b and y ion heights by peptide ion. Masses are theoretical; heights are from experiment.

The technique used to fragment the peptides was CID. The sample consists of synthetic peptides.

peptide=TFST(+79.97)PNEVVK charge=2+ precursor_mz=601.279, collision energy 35
246.1812 5 y2
249.1234 36 b2
336.1554 3 b3
343.1976 1 y6++
345.2496 6 y3
474.2922 4 y4
477.2206 16 y8++
517.1694 7 b4
550.7548 17 y9++
588.3351 4 y5
685.3879 55 y6
728.2651 2 b6
857.3077 3 b7
866.4019 8 y7
953.4340 100 y8
956.3761 3 b8
1055.4445 10 b9

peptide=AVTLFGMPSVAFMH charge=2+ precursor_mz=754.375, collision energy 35
272.1605 2 b3
287.1172 1 y2
385.2445 6 b4
434.1856 6 y3
488.7226 2 y9++
505.2228 8 y4
532.3130 17 b5
562.2568 4 y10++
589.3344 8 b6
604.2912 4 y5
618.7988 14 y11++
669.3227 18 y12++
691.3232 3 y6
718.8569 3 y13++
720.3749 44 b7
788.3760 100 y7
817.4277 1 b8
904.4597 1 b9
919.4164 19 y8
976.4379 78 y9
1003.5281 4 b10
1074.5652 6 b11
1123.5063 34 y10
1221.6337 2 b12
1236.5905 4 y11
1337.6381 1 y12
1352.6741 4 b13

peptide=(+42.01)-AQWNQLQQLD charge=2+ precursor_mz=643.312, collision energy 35
242.1135 23 b2
247.1288 9 y2
375.1874 23 y3
428.1928 30 b3
503.2460 40 y4
542.2358 21 b4
616.3301 100 y5
670.2944 40 b5
744.3887 19 y6
783.3784 67 b6
858.4316 28 y7
911.4370 42 b7
1039.4956 79 b8
1044.5109 14 y8
1172.5695 5 y9

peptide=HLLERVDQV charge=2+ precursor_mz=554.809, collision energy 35
246.1448 3 y2
251.1503 47 b2
361.1718 1 y3
364.2343 4 b3
432.2403 30 b7++
493.2769 4 b4
496.2696 45 b8++
616.3413 5 y5
649.3780 2 b5
745.3839 17 y6
748.4464 4 b6
858.4680 100 y7
863.4734 16 b7
971.5520 22 y8

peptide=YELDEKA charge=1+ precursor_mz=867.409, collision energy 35
293.1132 37 b2
347.1925 37 y3
406.1973 29 b3
462.2195 30 y4
521.2242 28 b4
575.3035 71 y5
650.2668 100 b5
704.3461 2 y6
778.3618 97 b6

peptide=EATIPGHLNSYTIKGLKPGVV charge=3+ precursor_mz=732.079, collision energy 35
302.1347 2 b3
371.2289 3 y4
415.2187 1 b4
587.8633 2 y11++
631.3793 5 y12++
669.4294 7 y7
688.4008 2 y13++
699.3566 3 b13++
744.9429 2 y14++
797.5244 2 y8
813.4723 1 y15++
841.9830 4 y16++
848.4568 1 b16++
890.5094 100 y17++
912.5043 2 b17++
947.0515 3 y18++
997.5753 2 y19++

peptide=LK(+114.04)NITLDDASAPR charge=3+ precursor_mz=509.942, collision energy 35
175.1190 3 y1
215.6241 2 y4++
251.1426 2 y5++
272.1717 23 y2
308.6561 4 y6++
343.2088 59 y3
356.2292 6 b2
366.1696 9 y7++
399.2476 21 b6++
422.7116 18 y8++
430.2408 100 y4
456.7611 47 b7++
470.2722 7 b3
473.2354 7 y9++
501.2780 36 y5
514.2745 3 b8++
529.7775 7 y10++
549.7931 57 b9++
583.3562 12 b4
586.7990 4 y11++
593.3091 30 b10++
616.3049 26 y6
628.8277 22 b11++
677.3541 2 b12++
684.4039 26 b5
707.8679 12 y12++
731.3318 24 y7
797.4880 12 b6
844.4159 6 y8
912.5149 5 b7
1027.5419 2 b8

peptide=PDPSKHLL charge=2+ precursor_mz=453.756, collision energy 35
132.1019 2 y1
213.0870 10 b2
245.1860 15 y2
331.6665 8 b6++
382.2449 12 y3
388.2085 100 b7++
397.1718 72 b4
510.3398 3 y4
525.2667 5 b5
662.3256 14 b6
775.4097 8 b7